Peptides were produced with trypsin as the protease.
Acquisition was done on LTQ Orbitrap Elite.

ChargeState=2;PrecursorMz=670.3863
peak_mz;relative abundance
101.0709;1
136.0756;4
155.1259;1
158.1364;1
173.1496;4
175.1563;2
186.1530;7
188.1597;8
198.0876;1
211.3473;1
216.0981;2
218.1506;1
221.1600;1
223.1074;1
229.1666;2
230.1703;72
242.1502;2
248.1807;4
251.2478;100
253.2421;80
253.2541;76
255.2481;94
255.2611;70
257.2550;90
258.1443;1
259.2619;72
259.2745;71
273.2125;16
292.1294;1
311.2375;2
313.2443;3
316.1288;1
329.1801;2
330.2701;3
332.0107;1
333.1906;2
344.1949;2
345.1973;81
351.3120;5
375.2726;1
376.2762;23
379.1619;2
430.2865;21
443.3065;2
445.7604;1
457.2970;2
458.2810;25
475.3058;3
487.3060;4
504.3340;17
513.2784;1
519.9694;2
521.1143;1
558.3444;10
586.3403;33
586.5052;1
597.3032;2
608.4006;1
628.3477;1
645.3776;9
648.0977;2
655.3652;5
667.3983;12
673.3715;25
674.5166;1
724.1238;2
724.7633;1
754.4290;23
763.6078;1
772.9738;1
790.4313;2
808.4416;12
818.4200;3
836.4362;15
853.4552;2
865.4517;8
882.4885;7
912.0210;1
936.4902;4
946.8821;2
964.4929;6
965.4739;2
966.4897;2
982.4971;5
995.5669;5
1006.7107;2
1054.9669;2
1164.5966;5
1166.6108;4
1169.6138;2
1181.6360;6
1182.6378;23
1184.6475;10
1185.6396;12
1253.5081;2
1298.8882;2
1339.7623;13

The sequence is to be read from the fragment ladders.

A neutral mass of 1338.758 Da follows from the precursor at m/z 670.3863 with charge 2+.

Here is the y series, read from the C-terminus and starting from water plus a proton (19.018):
y1 376.2762: +357.2584 = K(+229.16)
y2 504.3340: +128.0578 = Q
y3 667.3983: +163.0643 = Y
y4 754.4290: +87.0307 = S
y5 882.4885: +128.0595 = Q
y6 995.5669: +113.0784 = L/I
End of the y ladder to MH+: 344.20 = D with the terminal +229.16

b ladder, read from the N-terminal end, beginning with a proton (1.007):
b1 345.1973: +344.1900 = D with the terminal +229.16
b2 458.2810: +113.0837 = L/I
b3 586.3403: +128.0593 = Q
b4 673.3715: +87.0312 = S
b5 836.4362: +163.0647 = Y
b6 964.4929: +128.0567 = Q
Between the last b ion and the whole peptide (MH+ - H2O): 357.26 = K(+229.16)

matched_peptide = [TMT6plex]-DIQSYQK[TMT6plex]; calculated_mass = 1338.755 Da. Note that the steps do not separate L from I.

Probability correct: 99%
Assigned peaks:
m/z 101.0709: imm. Q
m/z 136.0756: imm. Y
m/z 230.1703: intact tag
m/z 329.1801: int. IQS
m/z 345.1973: b1+
m/z 376.2762: y1+
m/z 379.1619: int. QSY
m/z 430.2865: a2+
m/z 458.2810: b2+
m/z 487.3060: y2-NH3+
m/z 504.3340: y2+
m/z 558.3444: a3+
m/z 586.3403: b3+
m/z 645.3776: a4+
m/z 655.3652: b4-H2O+
m/z 667.3983: y3+
m/z 673.3715: b4+
m/z 754.4290: y4+
m/z 808.4416: a5+
m/z 818.4200: b5-H2O+
m/z 836.4362: b5+
m/z 882.4885: y5+
m/z 964.4929: b6+
m/z 995.5669: y6+
m/z 1339.7623: precursor+